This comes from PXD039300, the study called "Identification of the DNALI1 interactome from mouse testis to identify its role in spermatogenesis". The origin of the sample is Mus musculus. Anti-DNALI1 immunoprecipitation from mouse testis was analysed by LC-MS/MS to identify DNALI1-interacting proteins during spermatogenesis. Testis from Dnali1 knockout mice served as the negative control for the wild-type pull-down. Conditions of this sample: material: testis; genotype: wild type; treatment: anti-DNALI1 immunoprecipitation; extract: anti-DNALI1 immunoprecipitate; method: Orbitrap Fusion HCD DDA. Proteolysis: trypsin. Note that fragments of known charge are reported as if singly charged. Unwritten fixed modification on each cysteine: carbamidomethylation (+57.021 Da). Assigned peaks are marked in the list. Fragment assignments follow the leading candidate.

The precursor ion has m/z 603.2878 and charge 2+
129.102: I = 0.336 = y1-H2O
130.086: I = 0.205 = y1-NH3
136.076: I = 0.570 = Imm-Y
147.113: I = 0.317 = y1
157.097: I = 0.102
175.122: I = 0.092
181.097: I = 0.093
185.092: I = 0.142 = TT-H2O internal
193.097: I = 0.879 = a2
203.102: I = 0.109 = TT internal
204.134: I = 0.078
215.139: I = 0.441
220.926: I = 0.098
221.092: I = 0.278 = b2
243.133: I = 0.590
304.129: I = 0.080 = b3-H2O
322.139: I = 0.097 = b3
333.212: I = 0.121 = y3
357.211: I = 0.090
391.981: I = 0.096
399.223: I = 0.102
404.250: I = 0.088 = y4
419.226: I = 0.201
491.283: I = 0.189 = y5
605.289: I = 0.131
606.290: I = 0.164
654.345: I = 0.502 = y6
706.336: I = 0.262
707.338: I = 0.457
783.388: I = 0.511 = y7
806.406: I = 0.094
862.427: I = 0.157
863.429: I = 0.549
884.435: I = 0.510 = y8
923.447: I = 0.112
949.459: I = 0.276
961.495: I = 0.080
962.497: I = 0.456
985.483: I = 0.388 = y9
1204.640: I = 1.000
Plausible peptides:
#1 GYTTEYSASVK (almost certain)
Mods: none | Chemical formula: C53H80N12O20 | Calculated mass: 1204.5612 Da | Mass error: -0.1 ppm | Share of listed intensity explained: 48% | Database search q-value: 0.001 | Peptide ends: one end was not made by the enzyme